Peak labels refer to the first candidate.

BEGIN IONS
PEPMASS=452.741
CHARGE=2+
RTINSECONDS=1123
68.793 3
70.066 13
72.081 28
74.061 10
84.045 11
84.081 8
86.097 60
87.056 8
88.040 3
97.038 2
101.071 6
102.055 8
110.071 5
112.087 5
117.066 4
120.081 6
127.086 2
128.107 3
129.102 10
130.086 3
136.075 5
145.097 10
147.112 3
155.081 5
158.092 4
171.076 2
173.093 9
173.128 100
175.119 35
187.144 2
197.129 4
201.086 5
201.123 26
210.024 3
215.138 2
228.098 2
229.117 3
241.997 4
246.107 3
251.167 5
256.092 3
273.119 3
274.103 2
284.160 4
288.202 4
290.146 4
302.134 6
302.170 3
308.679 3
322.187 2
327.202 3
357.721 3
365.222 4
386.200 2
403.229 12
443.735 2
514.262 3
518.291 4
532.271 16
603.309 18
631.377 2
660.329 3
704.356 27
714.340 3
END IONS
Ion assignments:
ion	m/z
y1	175.119
y2	290.146
y3	403.229
y4	532.271
y5	603.309
y6	704.356
b2	201.123
b3	302.170
y1-NH3	158.092
y2-NH3	273.119
y3-NH3	386.200
y4-H2O	514.262
b3-H2O	284.160
a2	173.128
parent-H2O 2+	443.735
internal TA-CO	145.097
internal TA-H2O	155.081
internal TA	173.093
internal LT-CO	187.144
internal LT-H2O	197.129
internal AE	201.086
internal LT	215.138
internal ID	229.117
internal TAE	302.134
immonium T	74.061
immonium E-H2O	84.045
immonium L/I	86.097
immonium D	88.040
immonium E	102.055
immonium R-NH3	112.087
Peptide matches: {"SLTAEIDR": "confident"}
Elemental formula: C37H65N11O15; Calculated mass: 903.4662 Da; Cleavages seen: 6 of 7; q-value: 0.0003; Protein match: Arginine--tRNA ligase, cytoplasmic (RARS1, P54136); Location: 21-28; Protein's organism: Homo sapiens

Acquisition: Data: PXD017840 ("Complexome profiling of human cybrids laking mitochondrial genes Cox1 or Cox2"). The sample is from Homo sapiens. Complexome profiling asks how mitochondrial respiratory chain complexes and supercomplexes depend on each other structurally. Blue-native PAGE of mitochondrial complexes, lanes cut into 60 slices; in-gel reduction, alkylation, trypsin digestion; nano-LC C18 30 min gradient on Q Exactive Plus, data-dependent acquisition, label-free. Experimental condition: run type: fraction series; strain: 143B osteosarcoma-derived cybrid; genotype: lacking mitochondrial MT-CO2 (Cox2); extract: blue-native gel slice, in-gel tryptic digest; fraction: 37. The proteins had been digested by trypsin. MS2 fragmentation method: HCD.